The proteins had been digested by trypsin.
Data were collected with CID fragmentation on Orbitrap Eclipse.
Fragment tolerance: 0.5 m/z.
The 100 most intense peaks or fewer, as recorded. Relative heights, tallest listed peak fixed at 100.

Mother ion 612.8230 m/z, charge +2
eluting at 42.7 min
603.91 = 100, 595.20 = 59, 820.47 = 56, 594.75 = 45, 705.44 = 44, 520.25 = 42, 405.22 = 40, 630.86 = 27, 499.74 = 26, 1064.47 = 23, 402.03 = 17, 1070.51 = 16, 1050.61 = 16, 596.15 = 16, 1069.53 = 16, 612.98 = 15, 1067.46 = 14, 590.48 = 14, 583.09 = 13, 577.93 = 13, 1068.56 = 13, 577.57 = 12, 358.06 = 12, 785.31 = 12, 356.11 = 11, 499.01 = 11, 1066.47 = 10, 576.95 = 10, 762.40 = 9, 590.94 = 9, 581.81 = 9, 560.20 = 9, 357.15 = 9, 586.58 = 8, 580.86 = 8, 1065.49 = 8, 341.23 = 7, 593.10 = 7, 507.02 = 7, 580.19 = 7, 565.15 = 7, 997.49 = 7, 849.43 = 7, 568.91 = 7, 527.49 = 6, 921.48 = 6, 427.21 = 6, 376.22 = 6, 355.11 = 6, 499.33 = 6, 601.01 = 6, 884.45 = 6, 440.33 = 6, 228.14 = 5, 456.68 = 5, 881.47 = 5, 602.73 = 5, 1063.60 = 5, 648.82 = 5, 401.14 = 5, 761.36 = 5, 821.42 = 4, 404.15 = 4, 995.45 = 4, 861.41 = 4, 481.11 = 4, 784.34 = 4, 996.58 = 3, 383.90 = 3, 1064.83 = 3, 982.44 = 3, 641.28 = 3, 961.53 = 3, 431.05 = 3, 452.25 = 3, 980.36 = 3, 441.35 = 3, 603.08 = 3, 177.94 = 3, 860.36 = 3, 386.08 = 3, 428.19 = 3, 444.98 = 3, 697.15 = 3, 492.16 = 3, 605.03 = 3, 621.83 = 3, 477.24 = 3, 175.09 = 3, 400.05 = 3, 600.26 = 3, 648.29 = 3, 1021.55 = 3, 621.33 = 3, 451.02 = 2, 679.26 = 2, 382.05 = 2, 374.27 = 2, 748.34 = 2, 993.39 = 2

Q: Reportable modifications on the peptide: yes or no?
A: Yes, it is modified: a TMTpro tag on the N-terminus.

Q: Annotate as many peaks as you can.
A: 175.09: y1, 405.22: y3, 520.25: y4, 748.34: y6, 849.43: y7, 376.22: b1, 477.24: b2, 590.48: b3, 705.44: b4, 820.47: b5, 921.48: b6, 1050.61: b7, 603.91: precursor-H2O++, 821.42: b5 iso1

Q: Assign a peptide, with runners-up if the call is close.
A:
- [TMTpro]-ATLDDTER 0.99